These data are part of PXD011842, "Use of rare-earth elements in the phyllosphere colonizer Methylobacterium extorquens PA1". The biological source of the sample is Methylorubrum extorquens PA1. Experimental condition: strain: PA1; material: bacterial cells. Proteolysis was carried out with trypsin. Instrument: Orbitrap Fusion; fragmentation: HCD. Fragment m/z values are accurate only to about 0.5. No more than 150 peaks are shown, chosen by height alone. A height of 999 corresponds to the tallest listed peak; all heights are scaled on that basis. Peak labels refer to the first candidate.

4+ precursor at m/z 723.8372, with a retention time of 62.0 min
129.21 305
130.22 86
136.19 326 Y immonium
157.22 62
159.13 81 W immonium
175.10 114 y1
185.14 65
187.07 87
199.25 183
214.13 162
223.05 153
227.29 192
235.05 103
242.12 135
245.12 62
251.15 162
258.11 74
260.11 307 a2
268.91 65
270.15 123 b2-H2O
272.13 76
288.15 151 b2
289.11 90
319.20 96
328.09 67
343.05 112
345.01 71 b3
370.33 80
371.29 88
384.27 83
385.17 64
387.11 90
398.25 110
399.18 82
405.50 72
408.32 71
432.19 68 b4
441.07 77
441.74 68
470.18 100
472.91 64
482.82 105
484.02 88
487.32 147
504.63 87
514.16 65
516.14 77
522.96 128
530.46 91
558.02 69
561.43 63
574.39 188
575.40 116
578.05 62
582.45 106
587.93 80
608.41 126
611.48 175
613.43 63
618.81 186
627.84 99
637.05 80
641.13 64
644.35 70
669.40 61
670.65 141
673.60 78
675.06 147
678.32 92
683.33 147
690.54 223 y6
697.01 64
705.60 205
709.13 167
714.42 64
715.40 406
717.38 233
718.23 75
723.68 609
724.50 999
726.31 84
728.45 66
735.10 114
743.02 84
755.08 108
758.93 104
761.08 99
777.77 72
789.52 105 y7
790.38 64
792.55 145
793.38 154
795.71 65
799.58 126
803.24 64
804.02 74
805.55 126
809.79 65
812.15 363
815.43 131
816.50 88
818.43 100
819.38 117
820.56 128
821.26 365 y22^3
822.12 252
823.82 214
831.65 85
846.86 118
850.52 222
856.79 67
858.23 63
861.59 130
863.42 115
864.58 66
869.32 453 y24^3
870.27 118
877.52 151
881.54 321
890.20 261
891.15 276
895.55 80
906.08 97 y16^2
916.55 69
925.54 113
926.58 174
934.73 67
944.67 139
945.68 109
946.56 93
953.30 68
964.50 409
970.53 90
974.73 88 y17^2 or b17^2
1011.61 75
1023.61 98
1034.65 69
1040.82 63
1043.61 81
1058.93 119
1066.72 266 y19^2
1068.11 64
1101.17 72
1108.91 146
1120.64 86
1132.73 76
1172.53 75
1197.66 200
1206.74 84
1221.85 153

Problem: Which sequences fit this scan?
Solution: TWGSPTMSPHC(cam)ADEVKYGVVDAVTER
Estimated confidence: 99%

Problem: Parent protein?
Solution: Phosphomannomutase/phosphoglucomutase (KEC54_23145, A0AAX3WEF5), residues 399 to 424; it is shared, with other genes numbering 2.

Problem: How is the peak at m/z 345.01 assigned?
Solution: At m/z 345.01 the ion is b3, which denotes the first 3 residues (TWG), charge 1+.

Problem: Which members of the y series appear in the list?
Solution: y1, y6, y7, y16, y19, y22 and y24.